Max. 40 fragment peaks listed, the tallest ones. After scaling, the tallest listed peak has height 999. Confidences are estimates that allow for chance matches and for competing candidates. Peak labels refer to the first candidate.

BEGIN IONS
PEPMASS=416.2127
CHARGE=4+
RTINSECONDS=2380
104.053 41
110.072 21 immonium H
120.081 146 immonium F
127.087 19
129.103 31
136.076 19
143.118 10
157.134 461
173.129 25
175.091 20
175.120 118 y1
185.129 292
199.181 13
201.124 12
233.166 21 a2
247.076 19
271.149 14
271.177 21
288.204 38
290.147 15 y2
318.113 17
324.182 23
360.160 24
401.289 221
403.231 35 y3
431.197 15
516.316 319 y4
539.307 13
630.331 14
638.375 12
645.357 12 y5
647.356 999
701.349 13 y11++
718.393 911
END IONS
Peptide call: FLNDHFDKELIDR
Posterior probability: 0.99
Competing matches: none found
Modifications: none; Calculated mass: 1660.8209 Da; Mass error: +0.5 ppm

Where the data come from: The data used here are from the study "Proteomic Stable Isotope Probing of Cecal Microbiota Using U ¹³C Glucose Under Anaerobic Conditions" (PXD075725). The digesting enzyme was trypsin. Note that the data were acquired on Orbitrap Fusion Lumos with HCD fragmentation.